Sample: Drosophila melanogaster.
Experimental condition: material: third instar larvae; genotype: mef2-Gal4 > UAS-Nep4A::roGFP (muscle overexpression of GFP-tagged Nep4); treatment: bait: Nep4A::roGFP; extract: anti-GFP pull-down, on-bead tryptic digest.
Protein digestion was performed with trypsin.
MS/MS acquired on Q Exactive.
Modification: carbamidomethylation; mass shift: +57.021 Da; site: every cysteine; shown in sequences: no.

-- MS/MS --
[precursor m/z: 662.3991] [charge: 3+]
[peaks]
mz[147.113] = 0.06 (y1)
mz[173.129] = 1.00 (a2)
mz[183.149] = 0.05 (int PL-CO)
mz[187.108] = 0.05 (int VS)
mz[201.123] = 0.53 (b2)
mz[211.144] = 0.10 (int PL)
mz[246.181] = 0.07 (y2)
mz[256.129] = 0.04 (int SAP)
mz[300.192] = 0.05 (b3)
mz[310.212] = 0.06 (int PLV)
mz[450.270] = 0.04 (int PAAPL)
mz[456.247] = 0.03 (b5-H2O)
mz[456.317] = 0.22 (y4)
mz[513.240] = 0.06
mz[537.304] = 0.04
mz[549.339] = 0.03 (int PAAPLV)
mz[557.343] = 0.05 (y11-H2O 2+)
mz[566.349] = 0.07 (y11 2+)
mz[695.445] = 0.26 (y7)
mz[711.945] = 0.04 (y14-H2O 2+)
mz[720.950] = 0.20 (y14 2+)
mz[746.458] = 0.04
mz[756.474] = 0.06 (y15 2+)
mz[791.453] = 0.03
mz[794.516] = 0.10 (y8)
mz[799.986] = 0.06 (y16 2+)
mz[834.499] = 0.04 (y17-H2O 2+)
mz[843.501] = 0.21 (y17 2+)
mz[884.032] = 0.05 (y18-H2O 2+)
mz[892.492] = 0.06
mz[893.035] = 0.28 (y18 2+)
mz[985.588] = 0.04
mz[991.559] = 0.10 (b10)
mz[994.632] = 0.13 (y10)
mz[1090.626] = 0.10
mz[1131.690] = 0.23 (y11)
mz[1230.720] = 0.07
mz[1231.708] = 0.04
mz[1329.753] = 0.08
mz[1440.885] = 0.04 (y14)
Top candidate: TVVSSAPLVHTVVPAAPLVK [99%]
PTMs: none | Molecular formula: C92H157N23O25 | Calculated mass: 1984.1721 Da | Error: +1.7 ppm | Share of listed intensity explained: 89% | Backbone bonds with an ion: 12 of 19 | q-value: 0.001 | Observed mass: 1984.175 Da